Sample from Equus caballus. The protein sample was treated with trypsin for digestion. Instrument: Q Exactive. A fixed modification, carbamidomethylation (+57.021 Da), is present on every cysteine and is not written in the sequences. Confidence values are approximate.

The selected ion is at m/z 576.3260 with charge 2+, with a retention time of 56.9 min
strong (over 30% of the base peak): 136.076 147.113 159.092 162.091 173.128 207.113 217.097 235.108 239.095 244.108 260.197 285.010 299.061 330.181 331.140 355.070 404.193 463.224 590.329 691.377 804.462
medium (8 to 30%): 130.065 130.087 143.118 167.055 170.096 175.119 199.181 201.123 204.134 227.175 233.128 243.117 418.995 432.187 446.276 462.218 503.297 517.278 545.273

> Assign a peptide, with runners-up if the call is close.
FSILTSGWLK
Certainty: near certain, 99%
Close rivals: none

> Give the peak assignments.
a2 at 207.11, imm(W) at 159.09, y6 at 691.38, b2 at 235.11, y7 at 804.46, y2 at 260.20, b3-H2O at 330.18, b2-H2O at 217.10, internal SI-CO at 173.13, y1 at 147.11, internal SGW at 331.14, y5 at 590.33, internal GW at 244.11, internal IL-CO at 199.18, y4 at 503.30, internal TSGW at 432.19, y1-NH3 at 130.09, y3 at 446.28, internal SI at 201.12, internal IL at 227.18

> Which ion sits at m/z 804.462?
m/z 804.462 represents y7, namely the last 7 residues (LTSGWLK), charge 1+.

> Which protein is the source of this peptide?
Matrix remodeling associated 5 (MXRA5, F6PJV0), residues 555 to 564.